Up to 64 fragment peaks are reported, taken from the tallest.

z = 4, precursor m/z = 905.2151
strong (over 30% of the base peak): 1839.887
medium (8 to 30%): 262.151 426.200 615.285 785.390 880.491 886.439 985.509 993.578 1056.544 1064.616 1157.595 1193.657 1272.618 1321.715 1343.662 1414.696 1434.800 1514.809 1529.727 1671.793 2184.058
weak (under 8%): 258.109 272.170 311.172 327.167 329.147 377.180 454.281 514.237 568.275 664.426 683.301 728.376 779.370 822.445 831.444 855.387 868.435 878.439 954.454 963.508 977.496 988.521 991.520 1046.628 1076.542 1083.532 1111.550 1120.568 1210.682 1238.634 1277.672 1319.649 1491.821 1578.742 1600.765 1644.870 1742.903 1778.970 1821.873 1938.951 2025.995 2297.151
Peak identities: 258.11 = internal EQ, 262.15 = y2, 311.17 = internal PAAA, 329.15 = internal AEQ, 377.18 = y3, 426.20 = internal PAAAD, 454.28 = b4, 514.24 = y4, 615.29 = y5, 728.38 = y6, 785.39 = y7, 831.44 = b16-H2O++, 868.44 = y8-H2O, 880.49 = b8, 886.44 = y8, 985.51 = y9, 993.58 = b9, 1056.54 = y10, 1064.62 = b10, 1083.53 = y23-H2O++, 1157.60 = y11, 1193.66 = b11, 1272.62 = y12, 1321.72 = b12, 1343.66 = y13, 1414.70 = y14, 1434.80 = b13, 1491.82 = b14, 1529.73 = y15, 1600.77 = y16, 1671.79 = y17, 1778.97 = b17, 1821.87 = y19-H2O, 1839.89 = y19, 1938.95 = y20, 2026.00 = y21, 2184.06 = y23, 2297.15 = y24
Candidate sequences:
1. VRPTPLTDLAEQLGTSVPAAADAADTAVTGITHDSR: secure
Modifications: none | Formula: C153H253N45O56 | Matched intensity: 81% | Organism: Streptomyces rimosus | Precursor neutral mass: 3616.831 Da | Residues the ladder does not order: V1-T4, P5-D8, P18-A19, S35-R36

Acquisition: Source organism: Streptomyces rimosus subsp. rimosus. The sample: material: cells. The protease used was trypsin. Data were collected on Q Exactive HF. The software merged each recognised isotope cluster into one peak at charge 1.